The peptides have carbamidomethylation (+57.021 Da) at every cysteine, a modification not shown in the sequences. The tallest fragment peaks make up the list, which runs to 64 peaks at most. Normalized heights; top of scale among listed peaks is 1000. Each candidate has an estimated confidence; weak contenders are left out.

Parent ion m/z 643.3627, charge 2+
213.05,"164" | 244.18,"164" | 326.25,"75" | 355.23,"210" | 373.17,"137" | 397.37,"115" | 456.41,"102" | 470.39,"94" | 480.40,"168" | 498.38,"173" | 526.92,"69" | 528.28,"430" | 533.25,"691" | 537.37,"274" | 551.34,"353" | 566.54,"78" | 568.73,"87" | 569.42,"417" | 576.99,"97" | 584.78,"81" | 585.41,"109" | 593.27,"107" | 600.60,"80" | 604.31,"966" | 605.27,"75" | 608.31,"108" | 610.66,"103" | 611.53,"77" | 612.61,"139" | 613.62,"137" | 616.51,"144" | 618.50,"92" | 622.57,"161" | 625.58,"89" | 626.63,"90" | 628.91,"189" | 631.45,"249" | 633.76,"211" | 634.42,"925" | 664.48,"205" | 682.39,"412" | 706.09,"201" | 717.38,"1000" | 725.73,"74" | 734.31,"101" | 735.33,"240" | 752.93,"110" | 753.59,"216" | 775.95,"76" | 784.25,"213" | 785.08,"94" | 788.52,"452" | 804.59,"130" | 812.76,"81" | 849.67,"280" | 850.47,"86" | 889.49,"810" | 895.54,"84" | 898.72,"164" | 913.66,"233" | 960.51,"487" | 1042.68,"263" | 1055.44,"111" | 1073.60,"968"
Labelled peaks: 244.18 y2+; 373.17 y3+; 533.25 y4+; 604.31 y5+; 717.38 y6+; 788.52 y7+; 889.49 y8+; 960.51 y9+; 1073.60 y10+; 537.37 y10++; 213.05 b2+; 326.25 b3+; 397.37 b4+; 498.38 b5+; 569.42 b6+; 682.39 b7+; 753.59 b8+; 913.66 b9+; 1042.68 b10+; 355.23 y3-H2O+; 480.40 b5-H2O+; 551.34 b6-H2O+; 664.48 b7-H2O+; 895.54 b9-H2O+; 470.39 a5+; 634.42 p-H2O++; 605.27 y5+ isotope
Leading candidate: IVIATALACEPK
Match probability: 0.99
PTMs: only the fixed ones | Formula: C57H100N14O17S | Theoretical neutral mass: 1284.7112 Da | Mass error: -0.2 ppm | Matched intensity: 67% | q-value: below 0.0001

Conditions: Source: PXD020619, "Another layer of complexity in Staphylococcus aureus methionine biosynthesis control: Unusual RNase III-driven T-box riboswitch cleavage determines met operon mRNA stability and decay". The sample comes from Staphylococcus aureus subsp. aureus str. Newman. Sample details: strain: Newman; material: cells; medium: chemically defined medium without methionine; treatment: methionine addition after methionine deprivation; dose: 10 mM methionine; time: 60 min after methionine addition; method: Orbitrap Elite, label-free. Protease: trypsin. Ion dissociation was performed by CID. Expect fragment mass errors of up to 0.5 m/z.